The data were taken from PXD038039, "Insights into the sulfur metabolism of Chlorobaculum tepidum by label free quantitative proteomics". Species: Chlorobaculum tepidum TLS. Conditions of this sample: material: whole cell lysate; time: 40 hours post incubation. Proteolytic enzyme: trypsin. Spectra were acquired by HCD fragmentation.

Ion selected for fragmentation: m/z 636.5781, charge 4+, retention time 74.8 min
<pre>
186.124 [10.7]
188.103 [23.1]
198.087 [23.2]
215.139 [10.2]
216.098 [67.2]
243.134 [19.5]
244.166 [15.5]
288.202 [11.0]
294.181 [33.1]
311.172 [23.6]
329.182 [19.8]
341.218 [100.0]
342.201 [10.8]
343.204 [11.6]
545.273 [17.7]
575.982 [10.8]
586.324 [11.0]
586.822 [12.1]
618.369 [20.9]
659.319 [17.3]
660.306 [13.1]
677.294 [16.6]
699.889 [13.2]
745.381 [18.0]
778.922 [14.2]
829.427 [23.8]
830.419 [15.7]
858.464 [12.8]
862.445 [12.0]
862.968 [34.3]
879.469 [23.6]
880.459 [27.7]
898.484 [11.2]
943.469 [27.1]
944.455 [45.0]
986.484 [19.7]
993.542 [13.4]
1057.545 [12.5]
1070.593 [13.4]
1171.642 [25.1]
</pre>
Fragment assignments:
| m/z | ion |
|---|---|
| 586.324 | y11++ |
| 586.822 | y11++ isotope |
| 677.294 | b7 |
| 699.889 | y14++ |
| 778.922 | y16++ |
| 862.968 | y18++ |
| 898.484 | y19++ |
| 1070.593 | y10 |
| 1171.642 | y11 |
First choice: M[Oxidation]SSLGQGAAPASAGAVTGGKPREEGLK
Assignment confidence: good
Calculated monoisotopic mass: 2542.2809 Da
Error: +0.9 ppm
Explained intensity: 18%
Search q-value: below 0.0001
Organism: Chlorobaculum tepidum
Neutral mass: 2542.283 Da
Order taken from the database: M1-G7, P10-A11, S12-A13, G14-V16, G18-K27
Likely interfering peptide: NTINGLNGM[Oxidation]PPK, 2+, precursor 636.32. Ions: b2 216.098, y2 244.166, b3 329.182, y3 341.218, y5 545.273, y6 659.319, y8 829.427, y9 943.469